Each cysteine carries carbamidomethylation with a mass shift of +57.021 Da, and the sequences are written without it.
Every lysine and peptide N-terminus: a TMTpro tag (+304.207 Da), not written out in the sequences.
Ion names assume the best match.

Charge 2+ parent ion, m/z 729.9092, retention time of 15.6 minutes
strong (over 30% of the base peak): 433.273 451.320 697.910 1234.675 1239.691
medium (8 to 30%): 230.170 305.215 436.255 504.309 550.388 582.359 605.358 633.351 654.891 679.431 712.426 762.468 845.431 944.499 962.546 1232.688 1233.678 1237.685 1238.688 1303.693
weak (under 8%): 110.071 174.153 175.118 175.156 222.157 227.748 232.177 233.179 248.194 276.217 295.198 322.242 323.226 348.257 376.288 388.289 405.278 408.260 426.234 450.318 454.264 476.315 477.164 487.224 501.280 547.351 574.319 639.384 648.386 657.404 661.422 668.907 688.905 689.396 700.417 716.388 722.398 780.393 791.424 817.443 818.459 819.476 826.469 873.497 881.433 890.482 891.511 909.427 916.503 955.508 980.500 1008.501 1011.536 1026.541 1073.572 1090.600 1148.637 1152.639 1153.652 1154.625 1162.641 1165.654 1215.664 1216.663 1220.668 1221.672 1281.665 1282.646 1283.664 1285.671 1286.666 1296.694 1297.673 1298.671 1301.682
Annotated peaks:
451.320  y1 +K
550.388  y2 +V
679.431  y3 +E
826.469  y4 +M[Oxidation]
955.508  y5 +E
1026.541  y6 +A
433.273  b1 +Q
504.309  b2 +A
633.351  b3 +E
780.393  b4 +M[Oxidation]
909.427  b5 +E
1008.501  b6 +V
661.422  y3-H2O
762.468  y4-CH4SO
891.511  y5-CH4SO
962.546  y6-CH4SO
716.388  b4-CH4SO
845.431  b5-CH4SO
944.499  b6-CH4SO
405.278  a1
476.315  a2
605.358  a3
881.433  a5
980.500  a6
697.910  p-CH4SO++
477.164  internal AEM[Oxidation]E
305.215  intact tag
Peptide matches:
* QAEM[Oxidation]EVK 99%
Modified residues: oxidation on M4 | Elemental formula: C50[13C]14H109N11[15N]4O20S | Theoretical neutral mass: 1457.8045 Da | Precursor error: -0.5 ppm | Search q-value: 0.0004 | Protein match: UBX domain-containing protein 4 (UBXN4, Q92575) | Protein positions: 302-308 | Taxon: Homo sapiens

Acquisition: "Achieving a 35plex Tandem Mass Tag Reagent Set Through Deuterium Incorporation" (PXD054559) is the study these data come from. This sample is of Homo sapiens origin. Sample conditions: material: cells. Digestion of the proteins employed trypsin. Tandem mass spectra were obtained by HCD.